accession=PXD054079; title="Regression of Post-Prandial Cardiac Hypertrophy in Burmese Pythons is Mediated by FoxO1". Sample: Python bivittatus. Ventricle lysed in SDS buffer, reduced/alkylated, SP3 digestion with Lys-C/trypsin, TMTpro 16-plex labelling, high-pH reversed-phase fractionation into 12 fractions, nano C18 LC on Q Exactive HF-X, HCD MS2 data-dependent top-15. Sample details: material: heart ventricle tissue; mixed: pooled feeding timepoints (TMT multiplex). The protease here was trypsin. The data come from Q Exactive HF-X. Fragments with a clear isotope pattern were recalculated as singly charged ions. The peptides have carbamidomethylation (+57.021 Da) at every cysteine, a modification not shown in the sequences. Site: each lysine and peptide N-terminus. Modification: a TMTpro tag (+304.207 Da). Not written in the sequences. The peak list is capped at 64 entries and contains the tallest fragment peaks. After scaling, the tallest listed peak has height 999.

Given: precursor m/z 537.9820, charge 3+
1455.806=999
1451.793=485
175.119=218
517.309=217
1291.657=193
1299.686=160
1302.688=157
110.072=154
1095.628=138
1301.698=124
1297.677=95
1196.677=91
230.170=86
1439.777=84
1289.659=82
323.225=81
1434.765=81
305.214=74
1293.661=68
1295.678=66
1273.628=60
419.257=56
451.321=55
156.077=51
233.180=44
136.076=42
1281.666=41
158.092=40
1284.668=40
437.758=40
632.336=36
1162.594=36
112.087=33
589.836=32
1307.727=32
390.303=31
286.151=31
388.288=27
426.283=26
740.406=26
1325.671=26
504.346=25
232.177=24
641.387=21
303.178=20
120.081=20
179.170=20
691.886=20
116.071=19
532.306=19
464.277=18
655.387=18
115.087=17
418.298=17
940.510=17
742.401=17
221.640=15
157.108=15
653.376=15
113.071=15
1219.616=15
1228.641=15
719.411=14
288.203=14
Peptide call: NKEN[+0.9840]TIQR
ID confidence: almost certain, 99%
Runners-up: none in contention
PTMs: deamidation on N4
Formula: C56[13C]14H120N16[15N]4O22
Calculated monoisotopic mass: 1610.9237 Da
Intensity explained: 22%
Cleavages seen: 7 of 7
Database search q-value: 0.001
Protein's organism: Python bivittatus
Measured neutral mass: 1610.924 Da
Stretches of unproven order: none
Peak annotations:
1455.806=999 n/a
1451.793=485 n/a
175.119=218 y1
517.309=217 y4
1291.657=193 n/a
1299.686=160 n/a
1302.688=157 n/a
110.072=154 n/a
1095.628=138 b4
1301.698=124 n/a
1297.677=95 n/a
1196.677=91 b5
230.170=86 n/a
1439.777=84 n/a
1289.659=82 n/a
323.225=81 n/a
1434.765=81 n/a
305.214=74 cleaved tag
1293.661=68 n/a
1295.678=66 n/a
1273.628=60 n/a
419.257=56 b1
451.321=55 n/a
156.077=51 n/a
233.180=44 n/a
136.076=42 n/a
1281.666=41 n/a
158.092=40 y1-NH3
1284.668=40 n/a
437.758=40 n/a
632.336=36 y5
1162.594=36 n/a
112.087=33 R-NH3 immonium
589.836=32 b5-H2O++
1307.727=32 n/a
390.303=31 n/a
286.151=31 y2-NH3
388.288=27 n/a
426.283=26 b2++
740.406=26 n/a
1325.671=26 n/a
504.346=25 n/a
232.177=24 n/a
641.387=21 n/a
303.178=20 y2
120.081=20 n/a
179.170=20 n/a
691.886=20 n/a
116.071=19 n/a
532.306=19 precursor-NH3+++
464.277=18 n/a
655.387=18 b6++
115.087=17 n/a
418.298=17 n/a
940.510=17 n/a
742.401=17 n/a
221.640=15 n/a
157.108=15 y1-H2O
653.376=15 n/a
113.071=15 n/a
1219.616=15 n/a
1228.641=15 n/a
719.411=14 b7++
288.203=14 n/a